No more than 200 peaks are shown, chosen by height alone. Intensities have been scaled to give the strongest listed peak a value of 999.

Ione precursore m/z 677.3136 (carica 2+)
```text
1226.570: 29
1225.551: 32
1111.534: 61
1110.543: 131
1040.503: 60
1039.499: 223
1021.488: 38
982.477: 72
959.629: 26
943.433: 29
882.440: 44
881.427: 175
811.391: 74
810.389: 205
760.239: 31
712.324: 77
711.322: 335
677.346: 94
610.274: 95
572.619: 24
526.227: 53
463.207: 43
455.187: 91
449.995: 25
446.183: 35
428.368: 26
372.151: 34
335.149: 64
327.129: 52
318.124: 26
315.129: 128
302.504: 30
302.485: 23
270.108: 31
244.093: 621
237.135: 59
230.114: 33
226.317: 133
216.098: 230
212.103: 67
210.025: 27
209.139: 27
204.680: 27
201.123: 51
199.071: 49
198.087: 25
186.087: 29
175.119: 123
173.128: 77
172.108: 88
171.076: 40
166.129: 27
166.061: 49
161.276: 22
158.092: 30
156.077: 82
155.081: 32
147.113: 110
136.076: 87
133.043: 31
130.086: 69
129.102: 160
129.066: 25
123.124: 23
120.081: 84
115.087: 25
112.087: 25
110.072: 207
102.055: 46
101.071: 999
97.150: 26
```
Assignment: [+57.0215]-ADAGTAVTFQC[+57.0215]R - 85%
Error: -1.2 ppm; Matched intensity: 69%; Cleavages seen: 11 of 11; From protein: Cartilage intermediate layer protein 2 (CILP2, Q8IUL8); Protein positions: 1094-1105; Observed mass: 1352.613 Da; Residues whose order the peaks leave open: none
Ion assignments: 101.07 a1, 112.09 immonium R-NH3, 120.08 immonium F, 129.07 b1, 133.04 immonium C(cam), 158.09 y1-NH3, 173.13 internal-VT-CO, 175.12 y1, 201.12 internal-VT, 212.10 internal-AGT-H2O, 216.10 a2, 230.11 internal-AGT, 244.09 b2, 315.13 b3, 318.12 y2-NH3, 335.15 y2, 372.15 b4, 446.18 y3-NH3, 455.19 b5-H2O, 463.21 y3, 526.23 b6-H2O, 610.27 y4, 711.32 y5, 712.32 y5 isotope, 810.39 y6, 811.39 y6 isotope, 881.43 y7, 982.48 y8, 1021.49 y9-H2O, 1039.50 y9, 1040.50 y9 isotope, 1110.54 y10, 1225.55 y11

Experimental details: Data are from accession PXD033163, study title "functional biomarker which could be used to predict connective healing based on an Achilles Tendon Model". Source species: Homo sapiens. Recorded for this sample: material: Achilles tendon biopsy; clinical group: acute Achilles tendon rupture; method: C18 nanoLC, Q Exactive HF, data-dependent HCD. Digestion was done with trypsin. Fragmentation | HCD.